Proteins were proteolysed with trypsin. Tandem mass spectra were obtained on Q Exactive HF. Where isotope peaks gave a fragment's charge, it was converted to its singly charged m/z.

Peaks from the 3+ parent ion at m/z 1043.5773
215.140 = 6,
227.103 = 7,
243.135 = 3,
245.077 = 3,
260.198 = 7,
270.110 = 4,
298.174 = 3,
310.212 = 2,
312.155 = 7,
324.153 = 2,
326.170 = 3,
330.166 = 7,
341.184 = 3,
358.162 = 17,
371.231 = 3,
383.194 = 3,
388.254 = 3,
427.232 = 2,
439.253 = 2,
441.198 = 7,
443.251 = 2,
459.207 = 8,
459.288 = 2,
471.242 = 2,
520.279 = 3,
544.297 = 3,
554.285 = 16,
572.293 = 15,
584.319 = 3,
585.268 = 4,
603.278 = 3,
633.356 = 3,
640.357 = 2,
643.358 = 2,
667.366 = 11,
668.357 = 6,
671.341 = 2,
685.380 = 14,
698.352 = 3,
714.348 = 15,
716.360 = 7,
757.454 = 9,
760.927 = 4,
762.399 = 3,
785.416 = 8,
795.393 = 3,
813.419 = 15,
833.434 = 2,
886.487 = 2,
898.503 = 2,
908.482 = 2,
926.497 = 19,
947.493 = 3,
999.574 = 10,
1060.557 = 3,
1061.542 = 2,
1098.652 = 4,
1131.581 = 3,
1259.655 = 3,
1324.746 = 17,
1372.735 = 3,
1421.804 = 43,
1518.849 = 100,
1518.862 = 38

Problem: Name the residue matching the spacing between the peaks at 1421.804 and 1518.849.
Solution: gap=97.045; residue=proline (P); residue mass=97.053

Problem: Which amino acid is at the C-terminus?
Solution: Lysine (K)

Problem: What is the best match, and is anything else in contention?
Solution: TLDELLPISFGPDVLPPPEVLEANLAQLK, probability 99%

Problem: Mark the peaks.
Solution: 215.140 b2, 227.103 int(PE), 243.135 int(EL), 245.077 int(DE), 260.198 y2, 270.110 int(GPD), 298.174 int(PIS), 310.212 int(VLP), 312.155 b3-H2O, 324.153 int(PPE), 326.170 int(PEV), 330.166 b3, 358.162 int(LDE), 371.231 y3-NH3, 388.254 y3, 427.232 int(NLAQ), 439.253 int(PEVL), 441.198 b4-H2O, 459.207 b4, 459.288 y4, 471.242 int(LDEL), 520.279 int(PPPEV), 544.297 a5, 554.285 b5-H2O, 572.293 b5, 633.356 int(PPPEVL), 667.366 b6-H2O, 685.380 b6, 757.454 y7, 886.487 y8, 999.574 y9, 1098.652 y10, 1324.746 y12, 1421.804 y13, 1518.849 y14

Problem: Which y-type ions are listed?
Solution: y2, y3, y4, y7, y8, y9, y10, y12, y13 and y14.

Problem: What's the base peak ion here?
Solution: That peak, m/z 1518.849, is y14: the last 14 residues (PPPEVLEANLAQLK), charge 1+.

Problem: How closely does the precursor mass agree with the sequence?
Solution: Theory gives m/z 1043.5758; the error is then +1.4 ppm.